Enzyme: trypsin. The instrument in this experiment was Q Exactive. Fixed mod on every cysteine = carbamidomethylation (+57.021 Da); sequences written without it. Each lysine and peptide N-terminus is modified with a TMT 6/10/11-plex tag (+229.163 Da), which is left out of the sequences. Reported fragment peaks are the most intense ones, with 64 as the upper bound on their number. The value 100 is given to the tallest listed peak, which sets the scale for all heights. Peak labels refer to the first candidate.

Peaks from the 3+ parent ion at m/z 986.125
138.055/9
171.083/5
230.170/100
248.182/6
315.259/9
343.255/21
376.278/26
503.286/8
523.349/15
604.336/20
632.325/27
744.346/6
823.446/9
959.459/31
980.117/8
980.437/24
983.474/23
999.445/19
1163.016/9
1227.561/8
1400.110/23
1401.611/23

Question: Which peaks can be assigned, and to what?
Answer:
y1 +K: 376.278
y2 +F: 523.349
y5 +GNE: 823.446
y6 +C: 983.474
y8 +ED: 1227.561
y14(2+): 999.445
y17(2+) +PTE: 1163.016
b1 +L: 343.255
b2 +C: 503.286
b3 +E: 632.325
b6 +PTE: 959.459
b10(2+): 744.346
a1: 315.259
a3: 604.336
precursor-H2O(3+): 980.117
precursor-NH3(3+): 980.437
whole tag: 230.170

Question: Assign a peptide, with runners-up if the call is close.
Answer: LCEPTEPCRDLEEDCGNEFK
Estimated probability: 99%
Alternative assignments: nothing close

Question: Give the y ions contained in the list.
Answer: y1, y2, y5, y6, y8, y14 and y17.

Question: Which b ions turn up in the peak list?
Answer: b1, b2, b3, b6 and b10.

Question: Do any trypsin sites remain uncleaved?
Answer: Number missed: 1, directly after R9.

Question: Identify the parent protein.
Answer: Complement component C9 (C9, A0ABI8A5A3), residues 87 to 106.